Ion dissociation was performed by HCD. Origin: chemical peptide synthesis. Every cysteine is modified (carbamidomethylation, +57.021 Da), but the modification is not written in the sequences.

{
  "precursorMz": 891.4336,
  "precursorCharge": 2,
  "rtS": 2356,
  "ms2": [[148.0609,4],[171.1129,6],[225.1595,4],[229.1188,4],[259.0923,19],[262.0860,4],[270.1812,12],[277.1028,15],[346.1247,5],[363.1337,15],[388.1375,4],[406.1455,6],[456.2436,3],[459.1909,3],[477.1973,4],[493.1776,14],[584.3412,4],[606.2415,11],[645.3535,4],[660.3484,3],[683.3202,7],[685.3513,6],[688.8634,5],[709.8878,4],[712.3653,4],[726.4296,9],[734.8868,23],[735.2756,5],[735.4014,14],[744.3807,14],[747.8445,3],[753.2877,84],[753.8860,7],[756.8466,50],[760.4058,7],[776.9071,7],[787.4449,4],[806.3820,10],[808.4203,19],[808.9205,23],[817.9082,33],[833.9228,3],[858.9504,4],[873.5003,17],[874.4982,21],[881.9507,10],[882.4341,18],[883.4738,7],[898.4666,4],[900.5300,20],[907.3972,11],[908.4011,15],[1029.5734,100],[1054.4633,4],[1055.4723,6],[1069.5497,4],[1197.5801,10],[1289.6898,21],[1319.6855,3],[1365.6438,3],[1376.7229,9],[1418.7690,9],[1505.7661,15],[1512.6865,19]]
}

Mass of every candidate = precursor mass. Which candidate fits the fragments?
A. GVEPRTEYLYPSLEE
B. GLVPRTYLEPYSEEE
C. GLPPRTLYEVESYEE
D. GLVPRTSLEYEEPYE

Option B.

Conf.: 99%
Peak annotations: 148.0609 y1; 171.1129 b2; 259.0923 y2-H2O; 270.1812 b3; 277.1028 y2; 346.1247 int SEE; 388.1375 y3-H2O; 406.1455 y3; 477.1973 int EPYS; 493.1776 y4; 606.2415 int PYSEE; 645.3535 b11++; 688.8634 b12++; 744.3807 b13-H2O++; 747.8445 y12-H2O++; 753.2877 y6; 756.8466 y12++; 787.4449 b7; 806.3820 y13++; 817.9082 b14++; 882.4341 p-H2O++; 900.5300 b8; 1029.5734 b9; 1289.6898 b11; 1376.7229 b12; 1505.7661 b13; 1512.6865 y12